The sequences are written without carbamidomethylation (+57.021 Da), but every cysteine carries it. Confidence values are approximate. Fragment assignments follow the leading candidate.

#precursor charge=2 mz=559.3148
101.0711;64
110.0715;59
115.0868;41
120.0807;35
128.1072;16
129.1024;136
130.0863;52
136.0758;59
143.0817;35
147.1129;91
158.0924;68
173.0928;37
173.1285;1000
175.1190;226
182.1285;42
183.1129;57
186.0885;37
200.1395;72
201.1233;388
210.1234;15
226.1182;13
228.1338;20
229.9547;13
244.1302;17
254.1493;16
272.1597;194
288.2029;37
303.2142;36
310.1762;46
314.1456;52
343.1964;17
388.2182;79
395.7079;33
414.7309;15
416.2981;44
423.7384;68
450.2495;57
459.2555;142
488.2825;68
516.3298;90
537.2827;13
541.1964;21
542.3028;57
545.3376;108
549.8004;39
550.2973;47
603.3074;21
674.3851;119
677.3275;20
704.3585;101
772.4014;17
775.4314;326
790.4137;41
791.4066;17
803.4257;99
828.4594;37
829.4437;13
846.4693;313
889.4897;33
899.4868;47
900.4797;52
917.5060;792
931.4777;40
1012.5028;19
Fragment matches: y1 = 175.1190 | y2 = 303.2142 | y3 = 416.2981 | y4 = 545.3376 | y5 = 674.3851 | y6 = 775.4314 | y6 2+ = 388.2182 | y7 = 846.4693 | y7 2+ = 423.7384 | y8 = 917.5060 | y8 2+ = 459.2555 | b2 = 201.1233 | b3 = 272.1597 | b4 = 343.1964 | y1-NH3 = 158.0924 | y7-H2O = 828.4594 | y7-NH3 = 829.4437 | y7-H2O 2+ = 414.7309 | y8-H2O = 899.4868 | y8-NH3 = 900.4797 | y8-H2O 2+ = 450.2495 | b2-H2O = 183.1129 | b3-H2O = 254.1493 | a2 = 173.1285 | int(AA-CO) = 115.0868 | int(AA) = 143.0817 | int(AT) = 173.0928 | int(AAT-H2O) = 226.1182 | int(AAT) = 244.1302
Candidates: {"SIAATEELKR": "99%"}
Modified residues: none | Elemental formula: C47H84N14O17 | Precursor neutral mass: 1116.615 Da

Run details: Enzymatic digestion was performed using trypsin. Acquired on Q Exactive.